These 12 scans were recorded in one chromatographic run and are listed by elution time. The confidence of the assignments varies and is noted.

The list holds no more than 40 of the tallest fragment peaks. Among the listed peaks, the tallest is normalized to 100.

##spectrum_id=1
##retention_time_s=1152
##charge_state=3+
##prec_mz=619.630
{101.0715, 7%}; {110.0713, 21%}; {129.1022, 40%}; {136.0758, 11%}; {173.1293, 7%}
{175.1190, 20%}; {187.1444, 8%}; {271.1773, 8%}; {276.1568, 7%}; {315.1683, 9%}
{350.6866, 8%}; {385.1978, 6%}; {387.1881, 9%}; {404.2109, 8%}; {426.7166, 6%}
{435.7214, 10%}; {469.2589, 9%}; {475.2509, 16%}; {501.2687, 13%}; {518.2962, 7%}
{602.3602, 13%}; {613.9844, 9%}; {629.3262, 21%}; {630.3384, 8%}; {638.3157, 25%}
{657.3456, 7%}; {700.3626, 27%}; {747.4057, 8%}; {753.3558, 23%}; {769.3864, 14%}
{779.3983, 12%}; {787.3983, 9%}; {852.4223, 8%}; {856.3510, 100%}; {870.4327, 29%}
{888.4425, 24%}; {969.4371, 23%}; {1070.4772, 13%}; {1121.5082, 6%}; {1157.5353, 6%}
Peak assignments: 856.35 (y(7)), 129.10 (y(1)-H2O), 870.43 (b(9)-H2O), 700.36 (b(7)), 638.32 (y(5)), 888.44 (b(9)), 969.44 (y(8)), 629.33 (b(6)), 475.25 (y(4)), 769.39 (b(8)-H2O), 1070.48 (y(9)), 501.27 (b(5)), 136.08 (imm. Y), 435.72 (b(9)-H2O++), 315.17 (b(6)++), 787.40 (b(8)), 387.19 (y(3)-NH3), 271.18 (b(3)), 350.69 (b(7)++), 404.21 (y(3)), 101.07 (imm. Q), 276.16 (y(2)), 385.20 (b(8)-H2O++)
Candidate sequences:
* KAATEQASTICDYAQEK | high, 99%

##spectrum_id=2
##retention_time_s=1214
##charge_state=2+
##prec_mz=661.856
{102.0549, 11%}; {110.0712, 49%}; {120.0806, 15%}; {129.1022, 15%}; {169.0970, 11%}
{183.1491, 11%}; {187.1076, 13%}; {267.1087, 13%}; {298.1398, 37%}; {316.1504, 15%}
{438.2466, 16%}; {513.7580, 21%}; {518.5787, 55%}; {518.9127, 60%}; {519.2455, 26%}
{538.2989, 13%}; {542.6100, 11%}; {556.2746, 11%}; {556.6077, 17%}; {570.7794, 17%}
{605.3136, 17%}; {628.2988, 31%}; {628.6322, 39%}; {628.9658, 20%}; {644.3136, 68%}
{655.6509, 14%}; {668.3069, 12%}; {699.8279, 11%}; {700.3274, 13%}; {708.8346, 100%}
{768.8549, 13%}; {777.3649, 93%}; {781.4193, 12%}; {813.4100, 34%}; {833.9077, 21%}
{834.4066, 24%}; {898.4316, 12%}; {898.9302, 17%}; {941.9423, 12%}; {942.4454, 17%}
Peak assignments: 110.07 (imm. H), 605.31 (y(11)++), 438.25 (y(4)), 120.08 (imm. F), 129.10 (y(1)-H2O), 187.11 (y(2)-NH3)
Candidate sequences:
* IFGSHMVLPHGK | low, 60%

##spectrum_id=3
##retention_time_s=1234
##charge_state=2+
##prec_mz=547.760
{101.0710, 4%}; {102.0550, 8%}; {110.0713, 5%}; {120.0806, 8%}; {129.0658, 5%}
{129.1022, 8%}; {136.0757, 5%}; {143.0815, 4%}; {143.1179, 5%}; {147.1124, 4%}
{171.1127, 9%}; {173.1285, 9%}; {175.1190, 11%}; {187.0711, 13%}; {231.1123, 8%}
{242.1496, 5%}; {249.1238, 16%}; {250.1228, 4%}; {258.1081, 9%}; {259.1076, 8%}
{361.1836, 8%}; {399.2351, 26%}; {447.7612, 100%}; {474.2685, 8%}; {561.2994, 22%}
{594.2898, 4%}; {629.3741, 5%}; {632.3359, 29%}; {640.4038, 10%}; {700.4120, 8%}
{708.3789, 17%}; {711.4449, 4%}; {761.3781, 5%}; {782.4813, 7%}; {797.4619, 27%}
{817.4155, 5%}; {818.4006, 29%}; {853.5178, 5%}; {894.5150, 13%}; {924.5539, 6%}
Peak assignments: 632.34 (y(6)), 818.40 (y(8)), 561.30 (y(5)), 249.12 (a(2)), 175.12 (y(1)), 258.11 (internal-GEA), 259.11 (b(2)-H2O), 102.06 (a(1)), 361.18 (y(3)), 120.08 (imm. F), 474.27 (y(4)), 761.38 (y(7))
Candidate sequences:
* EFGEASLADR | high, 99%
Looks chimeric with: SLPPAAVNGIR/2 at m/z 547.82, with 629.37 (y(6)), 700.41 (y(7)), 797.46 (y(8)), 894.52 (y(9))

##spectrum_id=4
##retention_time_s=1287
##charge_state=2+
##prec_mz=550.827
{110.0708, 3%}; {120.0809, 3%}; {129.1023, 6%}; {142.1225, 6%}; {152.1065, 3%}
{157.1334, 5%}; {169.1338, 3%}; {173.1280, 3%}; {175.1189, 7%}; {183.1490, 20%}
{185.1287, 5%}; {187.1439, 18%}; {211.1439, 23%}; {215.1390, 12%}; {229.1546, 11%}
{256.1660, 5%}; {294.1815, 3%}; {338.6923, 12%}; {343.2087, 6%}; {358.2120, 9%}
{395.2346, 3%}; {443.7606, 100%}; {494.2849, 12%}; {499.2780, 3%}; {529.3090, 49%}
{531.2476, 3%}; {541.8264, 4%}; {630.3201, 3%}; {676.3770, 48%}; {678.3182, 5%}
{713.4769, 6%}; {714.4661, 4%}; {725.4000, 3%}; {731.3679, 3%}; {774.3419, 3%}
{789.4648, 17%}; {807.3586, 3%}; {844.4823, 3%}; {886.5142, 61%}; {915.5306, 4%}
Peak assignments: 443.76 (y(7)++), 886.51 (y(7)), 529.31 (y(4)), 676.38 (y(5)), 211.14 (internal-PL), 183.15 (internal-PL-CO), 187.14 (a(2)), 789.46 (y(6)), 215.14 (b(2)), 338.69 (y(5)++), 494.28 (y(8)++), 358.21 (internal-PLF), 175.12 (y(1)), 541.83 (prec-H2O++), 120.08 (imm. F), 395.23 (y(6)++), 294.18 (b(3)-H2O)
Candidate sequences:
* LTPLFPKER | high, 99%

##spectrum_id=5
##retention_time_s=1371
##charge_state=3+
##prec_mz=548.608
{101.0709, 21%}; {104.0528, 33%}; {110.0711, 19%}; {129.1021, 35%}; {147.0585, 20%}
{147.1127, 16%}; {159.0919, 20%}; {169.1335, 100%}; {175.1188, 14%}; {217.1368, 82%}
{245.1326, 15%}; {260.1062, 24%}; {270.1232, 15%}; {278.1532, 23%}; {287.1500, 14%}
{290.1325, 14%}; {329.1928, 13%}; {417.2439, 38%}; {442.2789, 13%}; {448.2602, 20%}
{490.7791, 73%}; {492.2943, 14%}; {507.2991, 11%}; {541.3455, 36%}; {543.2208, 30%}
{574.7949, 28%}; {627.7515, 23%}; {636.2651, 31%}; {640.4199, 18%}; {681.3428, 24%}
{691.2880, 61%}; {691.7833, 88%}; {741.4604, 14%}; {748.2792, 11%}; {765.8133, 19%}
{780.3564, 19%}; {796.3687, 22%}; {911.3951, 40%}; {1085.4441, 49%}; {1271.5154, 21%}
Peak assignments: 574.79 (y(10)++), 110.07 (imm. H), 175.12 (y(1)), 492.29 (y(4))
Candidate sequences:
* NPFHPSTYAHFVAR | low, 60%
Looks chimeric with: LGANTVVLPGR/2 at m/z 548.83, with 329.19 (y(3)), 442.28 (y(4)), 541.35 (y(5)), 741.46 (y(7))

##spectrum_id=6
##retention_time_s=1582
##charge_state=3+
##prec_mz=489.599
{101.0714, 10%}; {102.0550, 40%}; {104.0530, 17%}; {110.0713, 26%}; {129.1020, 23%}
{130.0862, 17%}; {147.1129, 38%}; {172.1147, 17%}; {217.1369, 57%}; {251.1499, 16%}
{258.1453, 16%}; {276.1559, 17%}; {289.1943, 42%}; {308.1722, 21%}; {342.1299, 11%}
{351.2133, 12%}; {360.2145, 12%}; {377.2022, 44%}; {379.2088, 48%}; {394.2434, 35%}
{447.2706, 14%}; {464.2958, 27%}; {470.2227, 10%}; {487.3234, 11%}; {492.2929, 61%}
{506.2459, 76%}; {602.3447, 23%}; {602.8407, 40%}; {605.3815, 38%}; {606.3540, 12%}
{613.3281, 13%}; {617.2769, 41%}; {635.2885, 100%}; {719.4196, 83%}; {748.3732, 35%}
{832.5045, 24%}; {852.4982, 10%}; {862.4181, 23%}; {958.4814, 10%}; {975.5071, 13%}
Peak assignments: 635.29 (y(5)), 719.42 (b(7)), 506.25 (y(4)), 492.29 (b(5)), 379.21 (b(4)), 377.20 (y(3)), 617.28 (y(5)-H2O), 102.06 (imm. E), 147.11 (y(1)), 605.38 (b(6)), 748.37 (y(6)), 464.30 (a(5)), 110.07 (imm. H), 832.50 (b(8)), 129.10 (y(1)-H2O), 862.42 (y(7)), 308.17 (internal-GIH), 276.16 (y(2)), 130.09 (y(1)-NH3), 251.15 (internal-IH), 258.15 (y(2)-H2O), 613.33 (y(10)++), 975.51 (y(8)), 360.21 (b(7)++), 351.21 (a(4)), 101.07 (a(2)), 958.48 (y(8)-NH3)
Candidate sequences:
* AGIHIINLEETEK | high, 99%

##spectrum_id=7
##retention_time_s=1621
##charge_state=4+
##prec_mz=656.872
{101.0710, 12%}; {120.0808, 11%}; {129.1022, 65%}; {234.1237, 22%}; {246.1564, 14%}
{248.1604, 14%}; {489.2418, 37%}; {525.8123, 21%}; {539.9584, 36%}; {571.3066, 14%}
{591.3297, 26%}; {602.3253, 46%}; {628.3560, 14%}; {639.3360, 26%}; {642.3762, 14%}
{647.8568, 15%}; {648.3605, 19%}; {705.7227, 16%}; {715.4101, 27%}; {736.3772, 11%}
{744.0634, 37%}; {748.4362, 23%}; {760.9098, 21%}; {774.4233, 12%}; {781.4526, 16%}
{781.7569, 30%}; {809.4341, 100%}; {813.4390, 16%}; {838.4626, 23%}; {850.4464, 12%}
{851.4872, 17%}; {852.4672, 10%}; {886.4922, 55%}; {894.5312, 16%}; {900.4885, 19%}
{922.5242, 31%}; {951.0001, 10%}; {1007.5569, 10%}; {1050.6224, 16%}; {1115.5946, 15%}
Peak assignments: 809.43 (y(14)++), 129.10 (y(1)-H2O), 539.96 (y(14)+++), 922.52 (y(16)++), 760.91 (y(13)++), 894.53 (b(8)), 781.45 (b(7)), 571.31 (b(5)), 101.07 (imm. Q)
Candidate sequences:
* ITEQVPLIIPPNEQNSKYLATKK | low, 60%
Looks chimeric with: KGELTLAQTGMKDVPREEKPAVGQLLNEAR/5 at m/z 656.56, with 246.16 (y(2)), 489.24 (y(4)), 602.33 (y(5)), 715.41 (y(6)), 900.49 (y(8))

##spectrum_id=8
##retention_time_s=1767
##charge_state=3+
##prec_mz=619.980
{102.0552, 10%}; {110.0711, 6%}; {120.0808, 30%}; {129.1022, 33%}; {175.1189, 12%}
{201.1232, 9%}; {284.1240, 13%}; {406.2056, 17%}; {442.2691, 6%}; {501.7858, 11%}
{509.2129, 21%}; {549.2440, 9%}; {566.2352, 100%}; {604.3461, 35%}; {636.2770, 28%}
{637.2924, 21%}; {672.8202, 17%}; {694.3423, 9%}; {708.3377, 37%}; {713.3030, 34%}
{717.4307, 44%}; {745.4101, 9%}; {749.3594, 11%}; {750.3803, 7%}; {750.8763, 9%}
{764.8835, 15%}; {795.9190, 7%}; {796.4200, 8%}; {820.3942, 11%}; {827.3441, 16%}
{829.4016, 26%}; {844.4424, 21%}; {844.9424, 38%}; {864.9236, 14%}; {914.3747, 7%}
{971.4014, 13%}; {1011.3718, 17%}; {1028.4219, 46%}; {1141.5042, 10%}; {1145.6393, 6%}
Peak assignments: 566.24 (y(6)), 1028.42 (y(11)), 717.43 (b(7)), 604.35 (b(6)), 713.30 (y(7)), 120.08 (imm. F), 509.21 (y(5)), 406.21 (y(4)), 827.34 (y(8)), 971.40 (y(10)), 175.12 (y(1)), 1141.50 (y(12)), 201.12 (internal-SI), 914.37 (y(9)), 1145.64 (b(12))
Candidate sequences:
* FKGASIILGGSNFGCGSSR | high, 99%

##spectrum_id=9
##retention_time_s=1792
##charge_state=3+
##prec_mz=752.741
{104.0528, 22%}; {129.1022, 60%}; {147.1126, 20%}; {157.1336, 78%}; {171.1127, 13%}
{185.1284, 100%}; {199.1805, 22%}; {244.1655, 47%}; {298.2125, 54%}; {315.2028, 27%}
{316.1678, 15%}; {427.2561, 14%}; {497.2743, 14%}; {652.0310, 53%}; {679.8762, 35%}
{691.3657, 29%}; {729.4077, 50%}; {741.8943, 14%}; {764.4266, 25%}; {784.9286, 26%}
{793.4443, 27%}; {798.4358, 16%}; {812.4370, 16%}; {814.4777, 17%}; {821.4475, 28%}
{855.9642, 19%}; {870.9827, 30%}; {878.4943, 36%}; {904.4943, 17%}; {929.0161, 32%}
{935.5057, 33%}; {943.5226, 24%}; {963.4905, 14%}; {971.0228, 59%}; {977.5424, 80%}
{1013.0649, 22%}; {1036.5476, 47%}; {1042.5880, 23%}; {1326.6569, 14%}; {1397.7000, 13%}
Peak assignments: 185.13 (b(2)), 157.13 (a(2)), 129.10 (y(1)-H2O), 971.02 (y(17)++), 1036.55 (y(18)++), 935.51 (y(16)++), 870.98 (y(15)++), 691.37 (y(18)+++), 821.45 (y(14)++), 764.43 (y(13)++), 104.05 (imm. M), 147.11 (y(1)), 812.44 (y(14)-H2O++), 316.17 (b(3)), 963.49 (b(17)++)
Candidate sequences:
* ALMAEVNPLKHRMEAFSALK | fairly high, 90%

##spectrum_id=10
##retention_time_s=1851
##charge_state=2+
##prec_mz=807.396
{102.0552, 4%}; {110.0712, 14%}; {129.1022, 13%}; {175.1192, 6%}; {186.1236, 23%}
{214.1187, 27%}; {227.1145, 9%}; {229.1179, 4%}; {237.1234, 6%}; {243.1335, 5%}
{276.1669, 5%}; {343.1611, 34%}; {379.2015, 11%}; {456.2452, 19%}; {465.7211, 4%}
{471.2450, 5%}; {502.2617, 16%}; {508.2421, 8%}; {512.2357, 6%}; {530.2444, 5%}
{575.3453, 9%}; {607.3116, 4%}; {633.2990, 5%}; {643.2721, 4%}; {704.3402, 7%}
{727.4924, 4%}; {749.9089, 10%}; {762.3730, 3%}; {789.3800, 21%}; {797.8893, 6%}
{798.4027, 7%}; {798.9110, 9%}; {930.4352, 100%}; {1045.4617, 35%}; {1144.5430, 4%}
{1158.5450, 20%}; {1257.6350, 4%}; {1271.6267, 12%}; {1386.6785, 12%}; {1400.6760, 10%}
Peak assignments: 930.44 (y(8)), 1045.46 (y(9)), 343.16 (b(3)), 214.12 (b(2)), 186.12 (a(2)), 1158.55 (y(10)), 456.25 (b(4)), 502.26 (y(4)), 1271.63 (y(11)), 1400.68 (y(12)), 704.34 (y(6)), 175.12 (y(1)), 633.30 (y(5)), 471.25 (internal-ELLD), 243.13 (internal-EL), 276.17 (y(2)), 465.72 (y(8)++), 229.12 (internal-VE), 102.06 (imm. E)
Candidate sequences:
* NVELLDPEAMPETR | high, 99%

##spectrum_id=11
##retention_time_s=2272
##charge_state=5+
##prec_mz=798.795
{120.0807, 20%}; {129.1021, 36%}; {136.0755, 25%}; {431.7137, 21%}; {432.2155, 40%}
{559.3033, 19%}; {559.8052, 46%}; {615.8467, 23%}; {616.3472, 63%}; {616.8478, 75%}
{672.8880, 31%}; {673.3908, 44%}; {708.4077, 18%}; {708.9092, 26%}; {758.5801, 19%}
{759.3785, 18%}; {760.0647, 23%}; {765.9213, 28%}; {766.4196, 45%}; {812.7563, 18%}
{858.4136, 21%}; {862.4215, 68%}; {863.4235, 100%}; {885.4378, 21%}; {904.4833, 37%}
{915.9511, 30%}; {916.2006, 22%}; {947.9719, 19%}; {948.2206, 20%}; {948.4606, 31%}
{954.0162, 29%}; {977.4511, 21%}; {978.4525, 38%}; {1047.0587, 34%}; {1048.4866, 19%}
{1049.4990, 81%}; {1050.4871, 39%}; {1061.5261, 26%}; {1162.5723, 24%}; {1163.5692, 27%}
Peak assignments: 948.46 (b(26)+++), 1061.53 (y(19)-NH3++), 136.08 (imm. Y), 858.41 (y(15)++), 885.44 (y(7))
Candidate sequences:
* MAKDVDNALHEVIQTWGHKTPEEAAAYVADMKQHR | low, 60%

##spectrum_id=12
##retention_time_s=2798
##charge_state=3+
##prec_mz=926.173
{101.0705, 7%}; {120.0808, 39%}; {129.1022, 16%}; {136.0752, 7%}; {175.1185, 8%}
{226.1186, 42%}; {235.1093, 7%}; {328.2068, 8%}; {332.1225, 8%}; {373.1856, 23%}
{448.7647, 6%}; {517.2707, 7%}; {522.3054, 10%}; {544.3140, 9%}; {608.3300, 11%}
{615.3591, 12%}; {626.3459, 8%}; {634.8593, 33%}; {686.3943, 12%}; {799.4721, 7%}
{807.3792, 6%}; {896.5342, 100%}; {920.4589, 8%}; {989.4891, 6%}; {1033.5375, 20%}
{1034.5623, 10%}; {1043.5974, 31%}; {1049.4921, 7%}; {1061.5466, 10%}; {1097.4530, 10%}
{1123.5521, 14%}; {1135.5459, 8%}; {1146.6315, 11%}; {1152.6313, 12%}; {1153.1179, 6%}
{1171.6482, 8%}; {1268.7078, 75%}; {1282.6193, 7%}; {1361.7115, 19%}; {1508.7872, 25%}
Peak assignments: 896.53 (y(9)), 1268.71 (y(12)), 226.12 (internal-PQ), 120.08 (imm. F), 634.86 (y(12)++), 1043.60 (y(10)), 1508.79 (b(15)), 373.19 (internal-FPQ), 1033.54 (b(10)), 1361.71 (b(14)), 686.39 (y(7)), 1152.63 (b(23)++), 615.36 (y(6)), 1146.63 (b(11)), 608.33 (b(12)-H2O++), 522.31 (y(10)++), 544.31 (y(5)), 175.12 (y(1)), 1171.65 (y(11)), 626.35 (y(12)-NH3++), 517.27 (b(10)++), 799.47 (y(8)), 101.07 (imm. Q), 448.76 (y(9)++)
Candidate sequences:
* LIPHPEAFGALSAGFPQFPLAAAAVQR | high, 99%

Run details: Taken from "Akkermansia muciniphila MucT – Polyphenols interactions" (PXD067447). Derived from Akkermansia muciniphila ATCC BAA-835. Experimental condition: strain: MucT (ATCC BAA-835); material: cells; medium: basal medium; treatment: vehicle control; time: 12 h. Digestion: trypsin. Run on Orbitrap Exploris 480, fragmented with HCD.